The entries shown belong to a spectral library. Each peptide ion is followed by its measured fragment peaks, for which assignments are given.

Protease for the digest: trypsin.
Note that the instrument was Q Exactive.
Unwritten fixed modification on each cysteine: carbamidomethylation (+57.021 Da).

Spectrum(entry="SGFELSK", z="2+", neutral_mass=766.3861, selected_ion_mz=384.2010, peaks=[(84.082,105,"imm(K-NH3)"),(86.097,617,"imm(L/I)"),(101.072,450),(110.072,202),(117.066,58,"a2"),(120.081,999,"imm(F)"),(129.066,132),(129.103,148,"y1-H2O"),(145.061,62,"b2"),(147.113,109,"y1"),(175.119,120),(176.107,156),(185.165,229),(199.181,82),(213.160,62),(217.082,171),(221.129,151),(260.197,77),(288.120,109),(303.215,135),(346.140,76),(361.183,114),(364.151,90),(460.253,59),(476.273,139,"y4"),(489.279,521),(531.289,68),(546.300,480),(588.347,230),(623.339,110,"y5"),(646.317,93),(659.384,347),(680.362,84,"y6"),(683.359,755),(719.358,86),(754.396,310),(774.411,314),(825.434,402),(875.457,85),(938.515,67)])
Certainty: probable